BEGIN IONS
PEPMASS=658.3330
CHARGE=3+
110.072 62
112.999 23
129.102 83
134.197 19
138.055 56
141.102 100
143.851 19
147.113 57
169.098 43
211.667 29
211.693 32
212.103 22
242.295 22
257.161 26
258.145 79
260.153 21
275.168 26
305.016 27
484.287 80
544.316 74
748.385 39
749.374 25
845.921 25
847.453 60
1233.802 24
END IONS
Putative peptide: APNGQHVHEGVVESGTVQK (confidence 90%)
Formula: C83H133N27O29
Mass error: +0.5 ppm
Backbone bonds with an ion: 6 of 18
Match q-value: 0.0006
Protein: Alanine--tRNA ligase (alaS, O34526)
Position in protein: 528-546
Protein's organism: Bacillus subtilis
Order not fixed by the main ion series: A1-P2, G4-V11, E13-V17
Explained peaks: immonium H 110.072, y(1)-H2O 129.102, a(2) 141.102, y(1) 147.113, b(2) 169.098, int. PN 212.103, y(2)-H2O 257.161, y(2)-NH3 258.145, y(2) 275.168, y(7) 748.385, y(16)^2+ 845.921, y(8) 847.453

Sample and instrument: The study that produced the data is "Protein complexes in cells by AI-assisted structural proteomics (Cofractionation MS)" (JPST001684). Species sampled: Bacillus subtilis subsp. subtilis str. 168. For digestion, trypsin was used. Recorded on Q Exactive.